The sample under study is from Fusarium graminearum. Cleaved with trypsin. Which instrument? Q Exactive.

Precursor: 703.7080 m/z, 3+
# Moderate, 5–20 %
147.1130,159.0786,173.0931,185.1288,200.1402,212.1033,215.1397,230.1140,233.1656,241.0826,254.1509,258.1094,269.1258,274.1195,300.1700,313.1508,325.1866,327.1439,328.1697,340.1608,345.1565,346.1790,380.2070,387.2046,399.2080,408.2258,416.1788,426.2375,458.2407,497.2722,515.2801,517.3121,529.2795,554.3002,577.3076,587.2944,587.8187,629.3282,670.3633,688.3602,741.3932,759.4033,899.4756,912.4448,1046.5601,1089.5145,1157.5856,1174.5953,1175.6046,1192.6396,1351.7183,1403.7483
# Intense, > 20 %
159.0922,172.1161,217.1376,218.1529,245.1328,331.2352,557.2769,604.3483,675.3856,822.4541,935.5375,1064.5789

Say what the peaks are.
147.1130 is y1, 159.0786 is int. GT, 159.0922 is W immonium, 173.0931 is int. TA, 185.1288 is int. LA, 200.1402 is y2-H2O, 212.1033 is int. TQ-H2O, 215.1397 is int. LT, 217.1376 is a2, 218.1529 is y2, 230.1140 is int. TQ, 245.1328 is b2, 258.1094 is int. QE, 274.1195 is int. SW, 300.1700 is int. WL, 327.1439 is int. ASW-H2O, 328.1697 is b3-H2O, 331.2352 is y3, 345.1565 is int. ASW, 346.1790 is b3, 387.2046 is int. SWL, 399.2080 is b4-H2O, 416.1788 is int. GTQE, 458.2407 is int. ASWL, 517.3121 is y4, 557.2769 is b6-H2O, 587.8187 is y10-H2O(2+), 604.3483 is y5, 670.3633 is b7-H2O, 675.3856 is y6, 741.3932 is b8-H2O, 759.4033 is b8, 822.4541 is y7, 899.4756 is b10-H2O, 935.5375 is y8, 1046.5601 is y9-H2O, 1064.5789 is y9, 1175.6046 is y10-NH3, 1192.6396 is y10, 1403.7483 is y13-H2O

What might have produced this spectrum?
MLTAGTLAGTQELFASWLAK
Reliability: 0.99

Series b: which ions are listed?
b2, b3 and b8.

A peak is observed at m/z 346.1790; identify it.
m/z 346.1790 is due to b3, that is, the first 3 residues (MLT), charge 1+.